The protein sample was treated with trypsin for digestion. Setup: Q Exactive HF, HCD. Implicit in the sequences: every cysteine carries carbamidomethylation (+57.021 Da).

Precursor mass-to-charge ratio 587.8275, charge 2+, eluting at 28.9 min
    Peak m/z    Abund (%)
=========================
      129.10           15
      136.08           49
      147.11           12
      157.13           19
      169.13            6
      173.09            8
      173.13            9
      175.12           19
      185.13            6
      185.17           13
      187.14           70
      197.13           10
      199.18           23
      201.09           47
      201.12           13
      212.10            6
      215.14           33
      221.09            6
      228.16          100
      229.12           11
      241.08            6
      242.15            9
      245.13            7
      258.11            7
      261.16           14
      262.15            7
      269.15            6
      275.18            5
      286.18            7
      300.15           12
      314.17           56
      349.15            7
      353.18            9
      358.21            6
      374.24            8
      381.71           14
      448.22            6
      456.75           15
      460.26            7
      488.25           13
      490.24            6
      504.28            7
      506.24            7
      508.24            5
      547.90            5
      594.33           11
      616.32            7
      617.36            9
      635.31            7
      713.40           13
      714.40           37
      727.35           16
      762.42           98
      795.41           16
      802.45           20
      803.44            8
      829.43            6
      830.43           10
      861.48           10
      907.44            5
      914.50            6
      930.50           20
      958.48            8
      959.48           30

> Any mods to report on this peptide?
Modifications to report: none.

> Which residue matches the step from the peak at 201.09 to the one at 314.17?
A difference of 113.08 is observed; it matches leucine or isoleucine (L/I), residue mass 113.08.

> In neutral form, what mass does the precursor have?
1173.640 Da; that is (m/z − 1.00728) times 2.

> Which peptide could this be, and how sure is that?
AELVPAYGVQK, probability 99%

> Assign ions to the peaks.
y1+: 147.11
y2+: 275.18
y3+: 374.24
y5+: 594.33
y7+: 762.42
y7++: 381.71
y8+: 861.48
b2+: 201.09
b3+: 314.17
y1-H2O+: 129.10
a2+: 173.09
a3+: 286.18
int. PAYGV: 488.25
immonium Y: 136.08